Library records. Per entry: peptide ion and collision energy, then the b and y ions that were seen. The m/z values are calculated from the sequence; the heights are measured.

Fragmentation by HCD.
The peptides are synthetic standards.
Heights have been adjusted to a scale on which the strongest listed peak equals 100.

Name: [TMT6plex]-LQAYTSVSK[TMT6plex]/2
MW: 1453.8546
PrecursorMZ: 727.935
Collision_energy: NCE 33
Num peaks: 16
343.254 97 b(1)
376.276 51 y(1)
463.308 85 y(2)
471.313 100 b(2)
542.350 73 b(3)
562.376 26 y(3)
649.408 56 y(4)
705.413 61 b(4)
750.456 78 y(5)
806.461 37 b(5)
893.493 36 b(6)
913.519 76 y(6)
984.556 70 y(7)
992.561 33 b(7)
1079.593 23 b(8)
1112.615 95 y(8)

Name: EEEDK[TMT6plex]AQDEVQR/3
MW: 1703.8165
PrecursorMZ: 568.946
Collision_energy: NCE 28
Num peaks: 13
175.119 21 y(1)
259.092 22 b(2)
303.178 21 y(2)
402.246 21 y(3)
430.714 10 b(5) 2+
531.289 42 y(4)
601.838 17 y(8) 2+
646.315 100 y(5)
659.352 29 y(9) 2+
723.873 65 y(10) 2+
774.374 51 y(6)
845.411 40 y(7)
860.420 16 b(5)

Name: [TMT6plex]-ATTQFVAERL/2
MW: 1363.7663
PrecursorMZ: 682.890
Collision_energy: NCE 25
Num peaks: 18
132.102 3 y(1)
288.203 68 y(2)
301.207 51 b(1)
402.255 20 b(2)
417.246 5 y(3)
488.283 15 y(4)
503.303 13 b(3)
587.351 10 y(5)
617.343 100 b(9) 2+
631.361 32 b(4)
734.420 15 y(6)
778.430 36 b(5)
862.478 9 y(7)
877.498 35 b(6)
948.535 16 b(7)
963.526 9 y(8)
1064.573 24 y(9)
1077.578 27 b(8)

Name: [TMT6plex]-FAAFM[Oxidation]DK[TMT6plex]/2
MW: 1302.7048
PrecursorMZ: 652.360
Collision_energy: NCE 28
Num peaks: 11
376.276 100 y(1)
377.239 37 b(1)
448.276 31 b(2)
491.303 12 y(2)
519.313 26 b(3)
666.381 17 b(4)
785.406 8 y(4)
813.417 3 b(5)
856.444 9 y(5)
927.481 12 y(6)
928.444 30 b(6)

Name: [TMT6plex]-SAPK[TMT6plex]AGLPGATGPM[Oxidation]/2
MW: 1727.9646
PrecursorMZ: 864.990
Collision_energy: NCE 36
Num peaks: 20
166.053 15 y(1)
263.106 100 y(2)
317.202 18 b(1)
320.127 45 y(3)
388.239 26 b(2)
421.175 13 y(4)
542.350 58 b(7) 2+
590.876 3 b(8) 2+
619.387 23 b(9) 2+
646.286 13 y(7)
654.906 28 b(10) 2+
705.429 19 b(11) 2+
733.940 18 b(12) 2+
782.467 2 b(13) 2+
842.550 7 b(4)
913.587 6 b(5)
970.609 15 b(6)
1083.693 21 b(7)
1237.767 2 b(9)
1308.804 2 b(10)

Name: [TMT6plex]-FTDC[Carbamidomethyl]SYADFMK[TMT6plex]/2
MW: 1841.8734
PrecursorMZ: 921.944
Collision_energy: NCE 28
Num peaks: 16
376.276 39 y(1)
377.239 31 b(1)
478.286 15 b(2)
507.316 20 y(2)
593.313 76 b(3)
654.385 100 y(3)
753.344 13 b(4)
769.412 16 y(4)
1074.476 8 b(7)
1090.544 14 y(7)
1189.503 81 b(8)
1250.575 48 y(8)
1336.572 14 b(9)
1365.602 11 y(9)
1466.649 19 y(10)
1467.612 26 b(10)

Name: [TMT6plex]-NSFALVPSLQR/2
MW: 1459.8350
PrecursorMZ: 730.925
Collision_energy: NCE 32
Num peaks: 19
175.119 43 y(1)
303.178 5 y(2)
344.213 31 b(1)
416.262 3 y(3)
431.245 26 b(2)
503.294 2 y(4)
578.314 24 b(3)
600.346 57 y(5)
649.351 44 b(4)
699.415 29 y(6)
762.435 85 b(5)
812.499 20 y(7)
861.503 100 b(6)
883.536 27 y(8)
1030.604 21 y(9)
1045.588 6 b(8)
1117.636 27 y(10)
1158.672 3 b(9)
1286.731 9 b(10)